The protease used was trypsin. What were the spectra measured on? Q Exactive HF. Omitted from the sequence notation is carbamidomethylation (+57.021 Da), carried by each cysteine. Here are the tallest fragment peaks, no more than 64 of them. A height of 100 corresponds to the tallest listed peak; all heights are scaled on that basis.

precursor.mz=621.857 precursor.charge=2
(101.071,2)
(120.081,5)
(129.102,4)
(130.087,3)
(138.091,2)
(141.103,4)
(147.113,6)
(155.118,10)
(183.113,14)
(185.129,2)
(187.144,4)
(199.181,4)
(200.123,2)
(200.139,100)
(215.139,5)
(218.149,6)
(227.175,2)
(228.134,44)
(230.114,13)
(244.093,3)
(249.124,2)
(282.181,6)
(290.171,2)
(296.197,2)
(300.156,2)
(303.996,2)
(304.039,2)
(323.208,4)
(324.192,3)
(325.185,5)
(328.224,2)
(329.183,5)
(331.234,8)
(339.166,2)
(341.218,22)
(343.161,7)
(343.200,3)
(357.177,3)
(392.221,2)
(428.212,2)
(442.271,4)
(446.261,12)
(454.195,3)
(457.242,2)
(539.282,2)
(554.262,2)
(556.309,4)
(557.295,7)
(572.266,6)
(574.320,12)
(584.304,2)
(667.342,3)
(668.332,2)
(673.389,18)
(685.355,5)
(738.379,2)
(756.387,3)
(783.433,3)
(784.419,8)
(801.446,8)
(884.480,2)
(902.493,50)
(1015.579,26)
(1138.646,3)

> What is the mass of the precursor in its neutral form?
It comes to 1241.699 Da, via (m/z − 1.00728) × 2.

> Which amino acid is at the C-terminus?
Lysine, i.e. K.

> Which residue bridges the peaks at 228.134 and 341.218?
The observed gap, 113.084, agrees with the residue mass of leucine or isoleucine (L/I), 113.084.

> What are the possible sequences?
NLITQVQDLAK
Confidence in the match: confident
Close rivals: none in contention

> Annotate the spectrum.
101.071 → imm. Q
129.102 → y1-18
130.087 → y1-17
147.113 → y1
185.129 → int LA
187.144 → int IT-28
199.181 → int LI-28
200.139 → a2
215.139 → int IT
218.149 → y2
227.175 → int LI
228.134 → b2
230.114 → int TQ
244.093 → int QD
300.156 → int DLA
323.208 → b3-18
324.192 → b3-17
325.185 → int ITQ-18
328.224 → int LIT
329.183 → int TQV
331.234 → y3
341.218 → b3
343.161 → int VQD
343.200 → int ITQ
357.177 → int QDL
392.221 → y7-18(2+)
428.212 → int QDLA
446.261 → y4
457.242 → int TQVQ
556.309 → y5-18
557.295 → y5-17
574.320 → y5
673.389 → y6
783.433 → y7-18
784.419 → y7-17
801.446 → y7
884.480 → y8-18
902.493 → y8
1015.579 → y9

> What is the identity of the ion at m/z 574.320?
That peak, m/z 574.320, is y5: the last 5 residues (QDLAK), charge 1+.

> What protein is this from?
Bifunctional protein FolD (folD, A0AAI8MN36), residues 16 to 26.

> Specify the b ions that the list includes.
b2 and b3.

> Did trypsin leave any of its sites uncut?
None were missed.